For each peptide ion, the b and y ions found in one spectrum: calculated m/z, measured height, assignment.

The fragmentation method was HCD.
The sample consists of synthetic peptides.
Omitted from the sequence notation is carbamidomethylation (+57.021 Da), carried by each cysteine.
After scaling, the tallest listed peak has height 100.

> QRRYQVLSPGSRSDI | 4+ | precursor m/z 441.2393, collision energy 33
132.102  12 y1
302.669  5 b4^2
344.530  5 b8^3
366.188  42 y7^2
366.699  37 b5^2
416.233  49 b6^2
472.775  57 b7^2
476.932  5 b12^3
490.262  4 y4
516.291  100 b8^2
544.285  94 b14^3
545.297  8 y14^3
577.294  28 y5
593.328  5 b10^2
634.315  68 y6
731.368  28 y7

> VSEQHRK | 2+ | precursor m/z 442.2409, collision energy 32
147.113  7 y1
187.108  15 b2
284.669  6 y4^2
303.214  11 y2
316.150  2 b3
349.191  14 y5^2
369.188  3 b6^2
392.707  100 y6^2
440.273  24 y3
444.209  1 b4
568.331  33 y4
581.268  3 b5
697.374  34 y5
737.369  3 b6
784.406  59 y6

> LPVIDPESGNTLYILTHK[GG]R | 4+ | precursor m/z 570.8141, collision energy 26
175.119  5 y1
211.144  6 b2
310.213  12 b3
384.727  5 y5^2
386.565  5 y8^3
423.297  3 b4
441.269  6 y6^2
506.279  4 y12^3
522.801  51 y7^2
538.324  61 b5
554.316  7 y3
579.343  36 y8^2
629.867  42 y9^2
635.376  29 b6
655.363  10 y4
686.888  28 y10^2
715.399  52 y11^2
758.915  100 y12^2
764.419  41 b7
768.448  11 y5
851.451  6 b8
908.472  7 b9
1022.515  4 b10
1044.595  9 y7

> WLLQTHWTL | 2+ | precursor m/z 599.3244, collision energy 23
132.102  7 y1
233.150  15 y2
300.171  69 b2
413.255  11 b3
419.229  5 y3
449.743  6 y7^2
483.253  6 b7^2
506.285  2 y8^2
533.777  28 b8^2
541.313  5 b4
556.288  7 y4
642.361  2 b5
657.336  15 y5
779.420  8 b6
785.394  25 y6
898.478  100 y7
965.499  8 b7
1011.562  18 y8
1066.547  7 b8

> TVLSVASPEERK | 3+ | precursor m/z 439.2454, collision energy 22
147.113  1 y1
201.123  22 b2
314.207  2 b3
329.680  3 y5^2
373.196  2 y6^2
408.714  3 y7^2
458.248  7 y8^2
501.764  20 y9^2
558.306  100 y10^2
607.841  4 y11^2
658.352  8 y5
745.384  5 y6
816.421  6 y7
915.489  1 y8

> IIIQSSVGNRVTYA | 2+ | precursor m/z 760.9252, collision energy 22
227.175  100 b2
253.118  60 y2
340.259  26 b3
354.166  38 y3
453.234  7 y4
468.318  23 b4
534.812  9 b10^2
555.350  19 b5
584.346  17 b11^2
591.299  25 y11^2
609.336  16 y5
634.870  69 b12^2
642.382  10 b6
647.841  89 y12^2
716.401  46 b13^2
741.451  12 b7
780.400  85 y7
879.468  32 y8
966.500  38 y9
1053.532  82 y10
1068.616  13 b10
1167.684  55 b11
1181.591  50 y11
1268.732  42 b12
1294.675  48 y12

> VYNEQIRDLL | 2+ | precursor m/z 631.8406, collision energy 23
132.102  5 y1
245.186  4 y2
263.139  37 b2
360.213  2 y3
377.182  12 b3
452.238  1 b7^2
500.775  12 y8^2
506.225  10 b4
509.751  33 b8^2
516.314  36 y4
566.293  29 b9^2
582.306  16 y9^2
629.398  26 y5
634.283  10 b5
747.367  8 b6
757.457  25 y6
886.499  27 y7
903.468  8 b7
1000.542  100 y8
1018.495  22 b8
1131.579  11 b9
1163.605  15 y9